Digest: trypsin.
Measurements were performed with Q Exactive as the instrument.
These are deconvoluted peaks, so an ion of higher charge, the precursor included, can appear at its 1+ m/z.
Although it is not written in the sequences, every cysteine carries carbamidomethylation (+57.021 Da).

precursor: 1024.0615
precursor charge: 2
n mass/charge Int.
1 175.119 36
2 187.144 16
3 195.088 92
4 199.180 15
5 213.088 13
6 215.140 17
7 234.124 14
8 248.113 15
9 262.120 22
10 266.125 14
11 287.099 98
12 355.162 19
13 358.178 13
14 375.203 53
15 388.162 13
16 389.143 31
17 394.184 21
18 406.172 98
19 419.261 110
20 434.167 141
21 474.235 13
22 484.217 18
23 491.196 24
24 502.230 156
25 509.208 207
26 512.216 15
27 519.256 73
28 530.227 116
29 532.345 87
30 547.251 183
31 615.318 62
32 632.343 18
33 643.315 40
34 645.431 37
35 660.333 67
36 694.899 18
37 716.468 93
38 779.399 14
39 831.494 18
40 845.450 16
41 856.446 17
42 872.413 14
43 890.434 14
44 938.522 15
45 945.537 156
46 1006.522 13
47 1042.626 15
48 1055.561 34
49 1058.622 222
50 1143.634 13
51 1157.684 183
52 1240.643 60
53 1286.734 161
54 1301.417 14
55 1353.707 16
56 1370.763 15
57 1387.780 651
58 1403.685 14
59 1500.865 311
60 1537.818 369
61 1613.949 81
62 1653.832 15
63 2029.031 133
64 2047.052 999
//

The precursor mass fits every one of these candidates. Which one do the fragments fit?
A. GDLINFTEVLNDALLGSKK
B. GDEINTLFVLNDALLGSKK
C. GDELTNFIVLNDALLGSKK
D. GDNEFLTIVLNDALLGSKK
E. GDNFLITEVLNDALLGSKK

Option E.

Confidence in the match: confident
Annotated peaks: 187.144 IT-CO internal; 215.140 IT internal; 234.124 NF-CO internal; 262.120 NF internal; 287.099 b3; 375.203 NFL internal; 406.172 a4; 419.261 y4; 434.167 b4; 519.256 a5; 530.227 b5-NH3; 532.345 y5; 547.251 b5; 632.343 a6; 643.315 b6-NH3; 645.431 y6; 660.333 b6; 716.468 y7; 831.494 y8; 872.413 b8-H2O; 890.434 b8; 945.537 y9; 1058.622 y10; 1157.684 y11; 1286.734 y12; 1370.763 y13-NH3; 1387.780 y13; 1500.865 y14; 1613.949 y15